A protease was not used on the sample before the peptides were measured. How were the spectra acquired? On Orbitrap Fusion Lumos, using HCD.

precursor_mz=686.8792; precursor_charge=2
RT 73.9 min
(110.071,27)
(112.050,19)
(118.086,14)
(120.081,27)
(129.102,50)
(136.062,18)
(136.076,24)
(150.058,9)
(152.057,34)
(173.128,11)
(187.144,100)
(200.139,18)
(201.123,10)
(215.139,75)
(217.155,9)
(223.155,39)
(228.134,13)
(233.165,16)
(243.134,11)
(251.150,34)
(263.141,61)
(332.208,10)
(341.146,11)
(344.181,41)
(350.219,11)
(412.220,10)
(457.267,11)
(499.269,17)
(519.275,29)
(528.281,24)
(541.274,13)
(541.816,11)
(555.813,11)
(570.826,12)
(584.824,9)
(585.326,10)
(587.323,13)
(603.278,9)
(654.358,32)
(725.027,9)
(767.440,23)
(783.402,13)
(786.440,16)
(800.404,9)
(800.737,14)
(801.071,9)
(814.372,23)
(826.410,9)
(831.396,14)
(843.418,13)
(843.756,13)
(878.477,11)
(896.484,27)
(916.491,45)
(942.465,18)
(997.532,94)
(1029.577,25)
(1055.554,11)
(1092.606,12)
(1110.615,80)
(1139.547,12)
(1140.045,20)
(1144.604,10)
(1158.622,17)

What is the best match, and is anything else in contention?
{"TLELGGKSPNIIM": "99%"}

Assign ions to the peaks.
150.058 = y1, 187.144 = a2, 200.139 = internal NI-CO, 215.139 = b2, 228.134 = internal NI, 243.134 = internal LE, 263.141 = y2, 344.181 = b3, 412.220 = internal SPNI, 457.267 = b4, 499.269 = b10++, 555.813 = b11++, 587.323 = y5, 786.440 = b8, 916.491 = y9, 997.532 = b10, 1029.577 = y10, 1092.606 = b11-H2O, 1110.615 = b11, 1158.622 = y11

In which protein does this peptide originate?
Aldehyde dehydrogenase, mitochondrial (ALDH2, P05091), residues 283 to 295.

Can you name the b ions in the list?
b2, b3, b4, b8, b10 and b11.